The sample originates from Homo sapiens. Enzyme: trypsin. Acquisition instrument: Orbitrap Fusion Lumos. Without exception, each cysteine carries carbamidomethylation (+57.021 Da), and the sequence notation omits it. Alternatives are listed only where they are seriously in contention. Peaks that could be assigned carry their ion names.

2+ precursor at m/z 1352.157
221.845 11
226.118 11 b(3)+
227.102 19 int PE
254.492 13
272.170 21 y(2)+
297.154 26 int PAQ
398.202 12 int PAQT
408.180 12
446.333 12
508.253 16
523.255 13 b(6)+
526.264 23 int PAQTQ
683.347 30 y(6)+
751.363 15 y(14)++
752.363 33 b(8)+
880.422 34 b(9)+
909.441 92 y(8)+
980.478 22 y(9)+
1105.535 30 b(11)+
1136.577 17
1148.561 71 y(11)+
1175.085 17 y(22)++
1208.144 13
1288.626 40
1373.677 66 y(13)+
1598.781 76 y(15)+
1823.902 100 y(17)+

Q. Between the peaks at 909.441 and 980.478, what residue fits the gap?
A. The gap is 71.037, which matches alanine (A), residue mass 71.037.

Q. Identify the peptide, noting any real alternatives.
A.
1. GAPEPAQTQPQPQPQPAAPEGPEQPR - 0.99

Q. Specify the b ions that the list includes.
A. b3, b6, b8, b9 and b11.